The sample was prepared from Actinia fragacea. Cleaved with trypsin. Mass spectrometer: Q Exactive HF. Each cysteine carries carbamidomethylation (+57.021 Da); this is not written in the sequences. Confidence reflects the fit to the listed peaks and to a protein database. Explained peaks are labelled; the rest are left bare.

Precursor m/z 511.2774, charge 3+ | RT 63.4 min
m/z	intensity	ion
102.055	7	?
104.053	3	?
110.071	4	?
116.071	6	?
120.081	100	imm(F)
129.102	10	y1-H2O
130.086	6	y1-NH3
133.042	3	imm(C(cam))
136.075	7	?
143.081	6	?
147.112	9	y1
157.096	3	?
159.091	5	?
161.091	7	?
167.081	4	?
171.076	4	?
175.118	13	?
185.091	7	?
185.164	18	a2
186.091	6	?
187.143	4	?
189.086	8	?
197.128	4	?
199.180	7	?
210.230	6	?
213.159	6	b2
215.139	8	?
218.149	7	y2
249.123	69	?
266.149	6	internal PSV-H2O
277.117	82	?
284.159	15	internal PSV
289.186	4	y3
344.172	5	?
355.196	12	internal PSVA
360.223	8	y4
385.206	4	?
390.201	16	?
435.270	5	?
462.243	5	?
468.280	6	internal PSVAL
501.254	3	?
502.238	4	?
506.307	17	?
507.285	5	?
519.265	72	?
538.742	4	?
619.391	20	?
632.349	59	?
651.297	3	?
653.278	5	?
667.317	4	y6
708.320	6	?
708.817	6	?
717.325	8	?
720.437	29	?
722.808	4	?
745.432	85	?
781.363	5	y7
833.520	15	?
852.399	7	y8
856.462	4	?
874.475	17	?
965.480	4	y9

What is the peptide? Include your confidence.
VLPSVALANCFAAAK [high, 90%]

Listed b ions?
b2.

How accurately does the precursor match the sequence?
The deviation from the calculated m/z of 511.2816 is -8.1 ppm.

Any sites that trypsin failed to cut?
No.

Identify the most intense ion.
The annotation at m/z 120.081 is imm(F), which stands for the immonium ion of phenylalanine.